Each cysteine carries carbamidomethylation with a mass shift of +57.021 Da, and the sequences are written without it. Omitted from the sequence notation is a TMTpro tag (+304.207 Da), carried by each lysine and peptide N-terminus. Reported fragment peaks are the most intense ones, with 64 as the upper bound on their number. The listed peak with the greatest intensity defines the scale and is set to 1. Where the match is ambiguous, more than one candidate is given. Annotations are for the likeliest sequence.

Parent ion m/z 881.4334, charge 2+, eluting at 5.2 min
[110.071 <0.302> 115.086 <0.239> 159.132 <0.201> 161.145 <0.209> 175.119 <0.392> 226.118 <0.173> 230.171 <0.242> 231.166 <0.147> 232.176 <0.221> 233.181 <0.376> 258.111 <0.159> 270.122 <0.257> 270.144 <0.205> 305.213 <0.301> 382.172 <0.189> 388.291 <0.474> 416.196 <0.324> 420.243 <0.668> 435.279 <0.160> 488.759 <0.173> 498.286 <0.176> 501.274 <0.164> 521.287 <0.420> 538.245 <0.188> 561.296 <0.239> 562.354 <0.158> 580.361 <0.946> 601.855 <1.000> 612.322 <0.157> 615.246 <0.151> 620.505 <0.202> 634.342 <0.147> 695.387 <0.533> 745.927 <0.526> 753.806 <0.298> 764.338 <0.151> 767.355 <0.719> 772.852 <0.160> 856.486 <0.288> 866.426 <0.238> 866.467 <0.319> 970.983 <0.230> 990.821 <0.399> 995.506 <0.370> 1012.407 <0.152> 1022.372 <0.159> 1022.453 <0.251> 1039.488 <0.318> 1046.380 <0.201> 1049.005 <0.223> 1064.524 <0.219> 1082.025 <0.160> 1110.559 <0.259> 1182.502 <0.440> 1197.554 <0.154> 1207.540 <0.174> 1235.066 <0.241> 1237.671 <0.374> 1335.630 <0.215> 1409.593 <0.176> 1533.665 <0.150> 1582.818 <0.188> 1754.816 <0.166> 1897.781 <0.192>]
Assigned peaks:
y2	580.36
y3	695.39
y5	995.51
b1	420.24
b2	521.29
b4	767.36
b7	1182.50
y2-H2O	562.35
tag ion	305.21
Assignment: DTMDNWDEK
Posterior probability: 99%
Modifications: only the fixed ones
Elemental formula: C63[13C]14H118N14[15N]4O26S
Precursor mass error: -0.8 ppm
Explained intensity: 25%
Backbone bonds with an ion: 5 of 8
From protein: Zinc finger CCCH domain-containing protein 15 (ZC3H15, Q8WU90)
Residues: 148-156
Organism: Homo sapiens
Observed mass: 1760.852 Da
Order not fixed by the main ion series: M3-D4, N5-W6, E8-K9

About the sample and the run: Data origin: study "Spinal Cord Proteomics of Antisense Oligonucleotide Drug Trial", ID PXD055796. Origin (species): Homo sapiens. Conditions of this sample: run type: fraction series; material: spinal cord tissue; extract: high-pH reversed-phase peptide fraction; fraction: 43. Digestion enzyme: trypsin. Recorded with HCD fragmentation (instrument: Orbitrap Astral).